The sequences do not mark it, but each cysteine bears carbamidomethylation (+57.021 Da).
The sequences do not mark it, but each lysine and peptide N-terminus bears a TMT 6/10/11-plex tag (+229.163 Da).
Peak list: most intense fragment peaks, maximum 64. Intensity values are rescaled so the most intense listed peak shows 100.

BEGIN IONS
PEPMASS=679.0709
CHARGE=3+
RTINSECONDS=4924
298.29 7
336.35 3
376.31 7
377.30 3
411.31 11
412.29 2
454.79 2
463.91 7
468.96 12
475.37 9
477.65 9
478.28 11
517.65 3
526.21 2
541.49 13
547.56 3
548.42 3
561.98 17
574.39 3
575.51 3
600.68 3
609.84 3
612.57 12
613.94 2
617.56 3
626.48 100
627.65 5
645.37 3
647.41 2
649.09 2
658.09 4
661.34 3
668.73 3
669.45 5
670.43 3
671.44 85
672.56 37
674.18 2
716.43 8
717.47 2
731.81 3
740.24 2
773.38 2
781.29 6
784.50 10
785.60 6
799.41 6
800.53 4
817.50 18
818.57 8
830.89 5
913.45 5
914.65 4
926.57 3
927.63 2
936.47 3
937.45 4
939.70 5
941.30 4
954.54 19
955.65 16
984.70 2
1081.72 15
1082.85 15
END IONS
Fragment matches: 376.31 [y1]; 475.37 [y2]; 574.39 [y3]; 671.44 [y4]; 784.50 [y5]; 984.70 [y7]; 1081.72 [y8]; 541.49 [y8 2+]; 645.37 [b4]; 716.43 [b5]; 817.50 [b6]; 954.54 [b7]; 477.65 [b7 2+]; 561.98 [b9 2+]; 626.48 [b10 2+]; 468.96 [b7-H2O 2+]; 672.56 [y4 isotope]; 717.47 [b5 isotope]; 785.60 [y5 isotope]; 818.57 [b6 isotope]
Candidates, best first:
#1 TTNVATHPAELPVVK (prob. 0.99)
Mods: only the fixed ones; Intensity explained: 66%; Bond coverage: 11 of 14; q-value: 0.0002; Taxon: Paratrimastix pyriformis; Observed mass: 2034.191 Da

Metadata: The sample under study is from Paratrimastix pyriformis. Sample conditions: material: cells; tmt channels: differential centrifugation subcellular fractions (LOPIT). The proteins underwent trypsin digestion. Spectra were acquired by CID fragmentation; the instrument was Orbitrap Fusion. Fragment tolerance: 0.5 m/z.